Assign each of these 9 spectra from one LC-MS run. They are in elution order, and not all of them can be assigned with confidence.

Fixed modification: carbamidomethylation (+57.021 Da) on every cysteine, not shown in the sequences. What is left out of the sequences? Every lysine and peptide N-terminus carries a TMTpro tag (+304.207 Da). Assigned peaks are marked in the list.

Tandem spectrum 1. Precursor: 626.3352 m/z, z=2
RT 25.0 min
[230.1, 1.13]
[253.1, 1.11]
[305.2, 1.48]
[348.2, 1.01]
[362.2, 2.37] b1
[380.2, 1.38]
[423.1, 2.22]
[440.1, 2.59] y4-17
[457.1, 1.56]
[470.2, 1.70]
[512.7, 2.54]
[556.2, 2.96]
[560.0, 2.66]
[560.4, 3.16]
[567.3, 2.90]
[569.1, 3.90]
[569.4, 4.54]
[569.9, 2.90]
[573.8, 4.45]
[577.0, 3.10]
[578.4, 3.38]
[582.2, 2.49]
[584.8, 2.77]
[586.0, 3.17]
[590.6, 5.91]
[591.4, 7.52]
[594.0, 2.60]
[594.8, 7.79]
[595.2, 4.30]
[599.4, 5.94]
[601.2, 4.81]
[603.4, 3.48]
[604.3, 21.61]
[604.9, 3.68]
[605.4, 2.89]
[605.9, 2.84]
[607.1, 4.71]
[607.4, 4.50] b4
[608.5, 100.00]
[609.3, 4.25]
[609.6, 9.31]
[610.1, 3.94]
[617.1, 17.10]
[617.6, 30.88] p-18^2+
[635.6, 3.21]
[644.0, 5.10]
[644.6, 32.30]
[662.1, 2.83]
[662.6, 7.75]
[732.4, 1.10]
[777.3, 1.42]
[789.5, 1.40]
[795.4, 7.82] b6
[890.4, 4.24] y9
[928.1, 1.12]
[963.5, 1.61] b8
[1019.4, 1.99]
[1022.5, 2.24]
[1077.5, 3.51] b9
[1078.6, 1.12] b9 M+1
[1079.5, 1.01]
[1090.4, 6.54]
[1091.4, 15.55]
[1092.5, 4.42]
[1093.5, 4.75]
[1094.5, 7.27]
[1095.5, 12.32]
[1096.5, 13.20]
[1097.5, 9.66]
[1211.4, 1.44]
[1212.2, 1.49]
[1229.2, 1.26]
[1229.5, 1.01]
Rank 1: GTGSSTPANR
P(correct): 0.90
Alternative assignments: none
Modified residues: only the fixed ones
Chemical formula: C44[13C]7H87N15[15N]2O19
Cleavages seen: 5 of 9

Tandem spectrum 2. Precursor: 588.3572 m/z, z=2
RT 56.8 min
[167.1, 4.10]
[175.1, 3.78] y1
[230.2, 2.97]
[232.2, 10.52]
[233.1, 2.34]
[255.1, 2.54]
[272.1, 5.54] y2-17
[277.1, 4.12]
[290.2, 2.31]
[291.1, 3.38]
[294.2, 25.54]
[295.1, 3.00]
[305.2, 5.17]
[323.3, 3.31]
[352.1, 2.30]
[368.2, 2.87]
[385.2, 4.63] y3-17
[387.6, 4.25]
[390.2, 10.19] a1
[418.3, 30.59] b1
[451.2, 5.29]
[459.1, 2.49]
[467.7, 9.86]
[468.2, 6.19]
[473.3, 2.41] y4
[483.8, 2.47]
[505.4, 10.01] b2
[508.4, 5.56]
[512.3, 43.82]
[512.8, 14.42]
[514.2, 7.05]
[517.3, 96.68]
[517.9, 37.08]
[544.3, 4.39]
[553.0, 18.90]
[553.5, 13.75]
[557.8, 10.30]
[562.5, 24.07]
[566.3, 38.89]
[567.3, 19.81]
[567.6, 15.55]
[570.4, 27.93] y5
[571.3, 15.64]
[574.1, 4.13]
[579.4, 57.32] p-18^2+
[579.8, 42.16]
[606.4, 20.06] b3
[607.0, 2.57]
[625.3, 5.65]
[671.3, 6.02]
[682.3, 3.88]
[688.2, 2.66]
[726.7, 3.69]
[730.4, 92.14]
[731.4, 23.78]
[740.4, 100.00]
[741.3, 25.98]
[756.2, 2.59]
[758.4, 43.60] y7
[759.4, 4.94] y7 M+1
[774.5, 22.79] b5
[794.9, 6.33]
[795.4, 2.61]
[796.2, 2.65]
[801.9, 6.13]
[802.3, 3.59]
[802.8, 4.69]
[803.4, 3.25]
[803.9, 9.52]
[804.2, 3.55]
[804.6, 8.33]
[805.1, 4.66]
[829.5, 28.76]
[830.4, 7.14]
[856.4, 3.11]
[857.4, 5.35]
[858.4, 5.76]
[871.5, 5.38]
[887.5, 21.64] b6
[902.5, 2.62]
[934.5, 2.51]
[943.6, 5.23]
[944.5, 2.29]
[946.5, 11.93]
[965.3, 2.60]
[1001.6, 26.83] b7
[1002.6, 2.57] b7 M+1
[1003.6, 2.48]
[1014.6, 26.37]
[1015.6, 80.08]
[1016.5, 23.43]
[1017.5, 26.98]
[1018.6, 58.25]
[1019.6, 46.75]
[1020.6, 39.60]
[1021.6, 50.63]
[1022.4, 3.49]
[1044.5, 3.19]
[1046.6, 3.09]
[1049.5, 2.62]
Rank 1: LSTPALNR
P(correct): 0.95
Alternative assignments: none
Modified residues: only the fixed ones
Chemical formula: C45[13C]7H91N13[15N]2O15
Cleavages seen: 7 of 7

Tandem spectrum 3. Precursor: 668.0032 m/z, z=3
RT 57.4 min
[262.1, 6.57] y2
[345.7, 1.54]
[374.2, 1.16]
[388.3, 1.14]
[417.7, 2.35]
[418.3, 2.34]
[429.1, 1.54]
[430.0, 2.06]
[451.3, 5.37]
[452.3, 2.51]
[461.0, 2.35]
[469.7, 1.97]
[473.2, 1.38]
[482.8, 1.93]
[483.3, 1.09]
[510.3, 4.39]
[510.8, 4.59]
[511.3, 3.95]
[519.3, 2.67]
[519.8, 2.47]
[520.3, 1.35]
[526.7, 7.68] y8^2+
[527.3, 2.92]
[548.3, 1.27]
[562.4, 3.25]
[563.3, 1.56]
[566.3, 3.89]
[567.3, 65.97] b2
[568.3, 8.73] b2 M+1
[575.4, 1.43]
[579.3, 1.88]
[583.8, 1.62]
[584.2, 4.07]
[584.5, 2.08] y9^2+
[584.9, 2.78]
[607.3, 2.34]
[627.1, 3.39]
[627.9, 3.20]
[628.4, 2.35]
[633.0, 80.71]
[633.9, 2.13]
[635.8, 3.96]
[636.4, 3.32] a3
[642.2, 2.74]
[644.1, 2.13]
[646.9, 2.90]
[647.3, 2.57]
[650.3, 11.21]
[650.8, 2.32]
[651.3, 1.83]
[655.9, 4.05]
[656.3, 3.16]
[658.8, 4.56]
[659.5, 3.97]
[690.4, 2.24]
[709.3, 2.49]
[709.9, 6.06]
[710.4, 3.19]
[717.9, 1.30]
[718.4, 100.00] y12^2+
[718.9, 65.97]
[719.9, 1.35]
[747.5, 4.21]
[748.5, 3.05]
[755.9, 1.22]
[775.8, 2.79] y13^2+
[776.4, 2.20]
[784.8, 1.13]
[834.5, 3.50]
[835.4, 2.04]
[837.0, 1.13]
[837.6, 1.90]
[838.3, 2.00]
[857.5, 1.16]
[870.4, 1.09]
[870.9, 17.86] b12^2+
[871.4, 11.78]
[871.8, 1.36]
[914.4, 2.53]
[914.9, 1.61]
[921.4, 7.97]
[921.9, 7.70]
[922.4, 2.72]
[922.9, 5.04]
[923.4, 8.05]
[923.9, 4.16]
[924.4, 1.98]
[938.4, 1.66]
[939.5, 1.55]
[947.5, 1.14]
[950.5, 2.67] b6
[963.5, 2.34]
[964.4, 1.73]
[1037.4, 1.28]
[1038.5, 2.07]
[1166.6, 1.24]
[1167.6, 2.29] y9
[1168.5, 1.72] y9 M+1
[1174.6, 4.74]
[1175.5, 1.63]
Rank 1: FDPNGDRYQLTESR
P(correct): 0.70
Alternative assignments: something unlisted 0.30

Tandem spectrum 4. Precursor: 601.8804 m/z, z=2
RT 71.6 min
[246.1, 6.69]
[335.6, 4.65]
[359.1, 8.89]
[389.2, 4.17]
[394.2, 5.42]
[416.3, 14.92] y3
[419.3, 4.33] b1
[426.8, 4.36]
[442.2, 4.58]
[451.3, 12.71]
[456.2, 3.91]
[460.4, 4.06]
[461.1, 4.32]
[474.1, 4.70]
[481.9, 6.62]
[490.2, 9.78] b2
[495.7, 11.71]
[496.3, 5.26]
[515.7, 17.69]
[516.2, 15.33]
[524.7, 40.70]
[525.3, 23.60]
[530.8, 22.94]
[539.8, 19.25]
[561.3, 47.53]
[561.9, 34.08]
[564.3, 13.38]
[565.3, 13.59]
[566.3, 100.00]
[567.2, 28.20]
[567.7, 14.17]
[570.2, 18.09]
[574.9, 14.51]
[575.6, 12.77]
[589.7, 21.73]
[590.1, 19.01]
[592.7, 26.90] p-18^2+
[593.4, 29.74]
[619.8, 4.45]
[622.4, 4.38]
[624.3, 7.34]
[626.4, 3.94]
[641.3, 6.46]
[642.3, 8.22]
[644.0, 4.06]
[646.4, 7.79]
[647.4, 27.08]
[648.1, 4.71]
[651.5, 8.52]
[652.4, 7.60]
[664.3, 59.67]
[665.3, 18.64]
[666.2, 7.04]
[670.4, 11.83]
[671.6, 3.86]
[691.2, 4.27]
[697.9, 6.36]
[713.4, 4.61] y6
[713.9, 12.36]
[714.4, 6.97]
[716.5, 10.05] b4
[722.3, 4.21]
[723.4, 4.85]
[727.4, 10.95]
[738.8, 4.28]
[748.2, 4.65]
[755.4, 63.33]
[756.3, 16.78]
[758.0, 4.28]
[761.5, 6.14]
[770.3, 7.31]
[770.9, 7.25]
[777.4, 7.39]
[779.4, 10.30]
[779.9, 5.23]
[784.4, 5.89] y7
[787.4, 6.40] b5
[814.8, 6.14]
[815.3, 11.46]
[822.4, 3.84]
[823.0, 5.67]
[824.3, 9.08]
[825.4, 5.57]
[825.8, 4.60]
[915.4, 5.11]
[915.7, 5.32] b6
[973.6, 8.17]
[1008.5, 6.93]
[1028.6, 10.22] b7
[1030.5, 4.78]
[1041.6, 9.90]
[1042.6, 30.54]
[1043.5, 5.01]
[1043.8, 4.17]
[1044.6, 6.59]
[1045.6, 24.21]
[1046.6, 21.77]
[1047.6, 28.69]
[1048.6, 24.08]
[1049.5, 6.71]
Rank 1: NALLAQLR
P(correct): 0.65
Alternative assignments: something unlisted 0.35

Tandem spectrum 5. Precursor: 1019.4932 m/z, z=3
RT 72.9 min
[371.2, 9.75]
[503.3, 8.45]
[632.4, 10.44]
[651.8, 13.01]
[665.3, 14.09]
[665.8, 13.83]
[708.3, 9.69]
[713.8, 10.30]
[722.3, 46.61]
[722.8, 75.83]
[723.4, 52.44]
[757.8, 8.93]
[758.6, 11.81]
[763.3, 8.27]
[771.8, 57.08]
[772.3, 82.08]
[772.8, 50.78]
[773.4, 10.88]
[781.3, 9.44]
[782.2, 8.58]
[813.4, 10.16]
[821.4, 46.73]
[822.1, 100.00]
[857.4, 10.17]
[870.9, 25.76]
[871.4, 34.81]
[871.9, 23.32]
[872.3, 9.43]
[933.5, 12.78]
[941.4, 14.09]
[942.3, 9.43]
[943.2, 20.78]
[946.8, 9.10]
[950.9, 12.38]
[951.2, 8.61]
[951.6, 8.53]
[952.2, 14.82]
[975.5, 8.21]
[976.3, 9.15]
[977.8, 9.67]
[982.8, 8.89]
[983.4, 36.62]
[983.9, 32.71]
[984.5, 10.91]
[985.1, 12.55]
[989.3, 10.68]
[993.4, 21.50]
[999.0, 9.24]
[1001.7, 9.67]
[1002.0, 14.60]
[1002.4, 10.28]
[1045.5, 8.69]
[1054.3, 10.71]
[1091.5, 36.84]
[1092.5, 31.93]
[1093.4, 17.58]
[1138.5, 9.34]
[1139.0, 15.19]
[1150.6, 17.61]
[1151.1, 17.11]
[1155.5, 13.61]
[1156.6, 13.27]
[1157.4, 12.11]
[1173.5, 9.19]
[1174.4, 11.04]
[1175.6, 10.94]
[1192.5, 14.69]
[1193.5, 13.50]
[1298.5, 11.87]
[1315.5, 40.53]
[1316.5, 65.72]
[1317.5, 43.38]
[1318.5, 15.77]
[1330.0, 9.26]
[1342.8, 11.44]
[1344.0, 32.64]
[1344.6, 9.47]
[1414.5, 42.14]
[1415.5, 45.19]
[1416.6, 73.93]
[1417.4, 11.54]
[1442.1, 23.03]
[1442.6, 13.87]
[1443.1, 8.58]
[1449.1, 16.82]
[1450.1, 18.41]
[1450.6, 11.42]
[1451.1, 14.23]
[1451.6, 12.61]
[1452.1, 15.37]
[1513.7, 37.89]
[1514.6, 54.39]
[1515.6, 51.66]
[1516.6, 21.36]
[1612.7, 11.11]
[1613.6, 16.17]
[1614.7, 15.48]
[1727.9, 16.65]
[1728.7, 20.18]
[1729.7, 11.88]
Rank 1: no reliable match

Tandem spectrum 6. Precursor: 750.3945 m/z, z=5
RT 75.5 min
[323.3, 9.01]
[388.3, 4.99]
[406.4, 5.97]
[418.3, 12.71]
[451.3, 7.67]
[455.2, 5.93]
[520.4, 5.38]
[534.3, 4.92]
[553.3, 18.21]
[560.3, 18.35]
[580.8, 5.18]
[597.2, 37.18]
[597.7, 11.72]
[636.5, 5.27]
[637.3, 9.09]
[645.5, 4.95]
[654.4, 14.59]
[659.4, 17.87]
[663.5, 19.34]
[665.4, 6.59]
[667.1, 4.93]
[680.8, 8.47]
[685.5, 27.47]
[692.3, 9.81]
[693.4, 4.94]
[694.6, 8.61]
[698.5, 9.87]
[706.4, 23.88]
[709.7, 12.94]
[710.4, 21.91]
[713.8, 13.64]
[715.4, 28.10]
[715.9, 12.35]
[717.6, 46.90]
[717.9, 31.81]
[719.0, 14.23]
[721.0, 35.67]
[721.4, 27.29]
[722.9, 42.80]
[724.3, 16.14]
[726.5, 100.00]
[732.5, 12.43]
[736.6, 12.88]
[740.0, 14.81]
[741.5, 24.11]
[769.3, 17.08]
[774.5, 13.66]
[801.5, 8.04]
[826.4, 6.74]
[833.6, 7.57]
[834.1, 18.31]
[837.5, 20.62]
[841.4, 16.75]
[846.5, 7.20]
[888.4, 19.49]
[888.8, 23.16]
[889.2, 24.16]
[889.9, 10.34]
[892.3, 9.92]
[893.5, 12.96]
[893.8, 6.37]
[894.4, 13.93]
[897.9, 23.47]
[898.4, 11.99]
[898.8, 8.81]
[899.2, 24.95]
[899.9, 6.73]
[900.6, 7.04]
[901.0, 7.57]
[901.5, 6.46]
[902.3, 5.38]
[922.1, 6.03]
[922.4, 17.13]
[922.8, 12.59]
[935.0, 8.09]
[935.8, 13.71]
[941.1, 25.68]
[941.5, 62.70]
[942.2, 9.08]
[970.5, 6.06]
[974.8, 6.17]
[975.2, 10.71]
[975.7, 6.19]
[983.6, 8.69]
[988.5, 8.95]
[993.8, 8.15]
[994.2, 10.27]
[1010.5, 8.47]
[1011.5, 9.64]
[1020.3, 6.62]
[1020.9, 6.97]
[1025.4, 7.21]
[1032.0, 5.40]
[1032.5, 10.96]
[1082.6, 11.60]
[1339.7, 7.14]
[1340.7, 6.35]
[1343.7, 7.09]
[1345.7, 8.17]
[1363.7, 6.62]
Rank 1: no peptide assigned

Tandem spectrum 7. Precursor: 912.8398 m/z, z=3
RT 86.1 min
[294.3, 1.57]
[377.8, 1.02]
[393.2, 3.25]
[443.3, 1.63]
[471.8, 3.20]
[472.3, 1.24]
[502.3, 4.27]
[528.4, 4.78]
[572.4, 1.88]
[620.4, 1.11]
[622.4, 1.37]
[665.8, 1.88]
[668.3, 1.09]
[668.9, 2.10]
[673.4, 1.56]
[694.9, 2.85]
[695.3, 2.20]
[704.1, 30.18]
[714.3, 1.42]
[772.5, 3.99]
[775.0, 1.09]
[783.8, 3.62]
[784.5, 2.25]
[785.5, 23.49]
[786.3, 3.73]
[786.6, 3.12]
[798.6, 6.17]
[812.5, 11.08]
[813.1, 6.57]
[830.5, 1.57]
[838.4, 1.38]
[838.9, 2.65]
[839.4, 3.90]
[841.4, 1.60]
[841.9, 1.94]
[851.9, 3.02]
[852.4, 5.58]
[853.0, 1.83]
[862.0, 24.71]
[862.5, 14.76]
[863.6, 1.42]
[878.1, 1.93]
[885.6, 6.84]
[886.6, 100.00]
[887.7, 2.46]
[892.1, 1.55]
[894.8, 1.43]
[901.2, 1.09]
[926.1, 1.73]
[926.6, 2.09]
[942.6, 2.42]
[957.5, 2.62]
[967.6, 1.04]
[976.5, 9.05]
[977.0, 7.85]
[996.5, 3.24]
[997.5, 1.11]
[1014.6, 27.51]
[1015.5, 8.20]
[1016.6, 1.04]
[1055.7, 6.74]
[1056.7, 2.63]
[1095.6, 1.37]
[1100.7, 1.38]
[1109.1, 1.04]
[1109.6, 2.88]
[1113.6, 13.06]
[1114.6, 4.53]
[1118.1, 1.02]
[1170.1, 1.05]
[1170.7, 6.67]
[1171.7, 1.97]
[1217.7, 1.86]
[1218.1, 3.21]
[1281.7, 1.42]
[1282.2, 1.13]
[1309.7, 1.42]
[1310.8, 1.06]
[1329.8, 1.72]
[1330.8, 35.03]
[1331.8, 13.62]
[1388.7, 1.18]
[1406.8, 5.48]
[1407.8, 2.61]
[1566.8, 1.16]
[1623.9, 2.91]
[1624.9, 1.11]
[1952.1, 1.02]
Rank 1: unknown

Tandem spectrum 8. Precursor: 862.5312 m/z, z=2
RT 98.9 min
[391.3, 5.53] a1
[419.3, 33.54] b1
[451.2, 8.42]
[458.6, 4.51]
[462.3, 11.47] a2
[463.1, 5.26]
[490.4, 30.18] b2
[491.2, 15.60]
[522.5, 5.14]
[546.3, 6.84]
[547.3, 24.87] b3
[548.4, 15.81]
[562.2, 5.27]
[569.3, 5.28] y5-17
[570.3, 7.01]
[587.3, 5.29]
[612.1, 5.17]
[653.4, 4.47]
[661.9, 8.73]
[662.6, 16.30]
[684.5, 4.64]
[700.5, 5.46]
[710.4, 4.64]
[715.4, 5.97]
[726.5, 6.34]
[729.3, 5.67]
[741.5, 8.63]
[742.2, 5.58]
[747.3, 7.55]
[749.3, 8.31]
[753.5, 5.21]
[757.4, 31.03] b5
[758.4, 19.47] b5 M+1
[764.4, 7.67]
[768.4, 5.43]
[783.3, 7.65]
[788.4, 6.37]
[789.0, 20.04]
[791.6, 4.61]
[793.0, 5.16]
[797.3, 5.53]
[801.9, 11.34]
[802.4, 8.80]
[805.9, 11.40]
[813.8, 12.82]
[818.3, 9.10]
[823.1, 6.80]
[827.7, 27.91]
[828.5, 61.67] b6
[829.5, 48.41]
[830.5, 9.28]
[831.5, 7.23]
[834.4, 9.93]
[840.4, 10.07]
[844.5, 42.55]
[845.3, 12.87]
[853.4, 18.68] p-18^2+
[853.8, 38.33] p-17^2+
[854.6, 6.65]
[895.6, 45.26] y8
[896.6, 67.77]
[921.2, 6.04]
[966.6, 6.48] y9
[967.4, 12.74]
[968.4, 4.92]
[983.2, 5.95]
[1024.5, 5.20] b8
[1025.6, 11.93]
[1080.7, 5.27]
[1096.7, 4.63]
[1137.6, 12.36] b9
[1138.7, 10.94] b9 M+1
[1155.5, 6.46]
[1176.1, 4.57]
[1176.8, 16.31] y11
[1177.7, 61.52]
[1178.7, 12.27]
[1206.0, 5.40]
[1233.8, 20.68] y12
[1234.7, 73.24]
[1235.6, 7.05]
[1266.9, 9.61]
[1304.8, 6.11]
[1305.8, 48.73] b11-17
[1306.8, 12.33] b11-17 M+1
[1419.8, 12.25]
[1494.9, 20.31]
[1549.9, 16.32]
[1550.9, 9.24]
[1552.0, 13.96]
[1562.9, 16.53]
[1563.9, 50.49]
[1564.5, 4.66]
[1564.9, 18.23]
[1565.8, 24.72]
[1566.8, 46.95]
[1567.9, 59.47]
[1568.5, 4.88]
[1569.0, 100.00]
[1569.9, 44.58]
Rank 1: NAGPLAPVIQGLLR with an M+1 precursor
P(correct): 0.75
Alternative assignments: something unlisted 0.25

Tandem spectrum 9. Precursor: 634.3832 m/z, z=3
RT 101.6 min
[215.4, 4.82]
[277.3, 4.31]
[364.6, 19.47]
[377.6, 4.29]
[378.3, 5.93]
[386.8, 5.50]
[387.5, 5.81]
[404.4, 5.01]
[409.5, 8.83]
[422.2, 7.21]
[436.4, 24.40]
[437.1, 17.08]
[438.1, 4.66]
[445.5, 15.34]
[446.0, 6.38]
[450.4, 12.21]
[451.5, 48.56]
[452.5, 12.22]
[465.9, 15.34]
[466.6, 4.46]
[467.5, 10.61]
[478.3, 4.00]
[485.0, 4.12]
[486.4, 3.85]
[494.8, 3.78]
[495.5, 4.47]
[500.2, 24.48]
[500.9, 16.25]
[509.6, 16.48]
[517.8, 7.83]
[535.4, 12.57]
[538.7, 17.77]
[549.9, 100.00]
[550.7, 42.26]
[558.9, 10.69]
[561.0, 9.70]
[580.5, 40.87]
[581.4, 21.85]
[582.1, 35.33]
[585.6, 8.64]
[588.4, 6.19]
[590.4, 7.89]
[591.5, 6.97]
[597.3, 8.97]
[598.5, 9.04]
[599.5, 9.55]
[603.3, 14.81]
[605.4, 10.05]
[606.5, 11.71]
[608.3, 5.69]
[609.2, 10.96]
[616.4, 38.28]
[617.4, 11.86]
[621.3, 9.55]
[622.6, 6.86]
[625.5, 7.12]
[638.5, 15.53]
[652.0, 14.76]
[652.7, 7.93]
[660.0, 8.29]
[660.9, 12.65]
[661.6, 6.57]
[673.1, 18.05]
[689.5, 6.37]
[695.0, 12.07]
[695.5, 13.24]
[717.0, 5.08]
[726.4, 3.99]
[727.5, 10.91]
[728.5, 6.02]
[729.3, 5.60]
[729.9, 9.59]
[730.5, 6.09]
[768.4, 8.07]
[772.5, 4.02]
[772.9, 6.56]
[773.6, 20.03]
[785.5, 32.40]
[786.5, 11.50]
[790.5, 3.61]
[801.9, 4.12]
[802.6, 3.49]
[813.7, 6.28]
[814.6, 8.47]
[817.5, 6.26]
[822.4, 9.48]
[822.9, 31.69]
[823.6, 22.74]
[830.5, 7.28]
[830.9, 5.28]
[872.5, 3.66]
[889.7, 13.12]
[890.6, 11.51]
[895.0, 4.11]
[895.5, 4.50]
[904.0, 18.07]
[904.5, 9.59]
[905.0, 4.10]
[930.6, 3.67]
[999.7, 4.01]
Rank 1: not identified

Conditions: The sample was taken from Streptomyces formicae. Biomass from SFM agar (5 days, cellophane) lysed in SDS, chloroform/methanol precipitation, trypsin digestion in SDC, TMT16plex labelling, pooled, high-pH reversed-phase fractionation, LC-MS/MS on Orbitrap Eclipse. Protease for the digest: trypsin. Tandem mass spectra were obtained on Orbitrap Eclipse by means of CID fragmentation. Expect fragment mass errors of up to 0.5 m/z.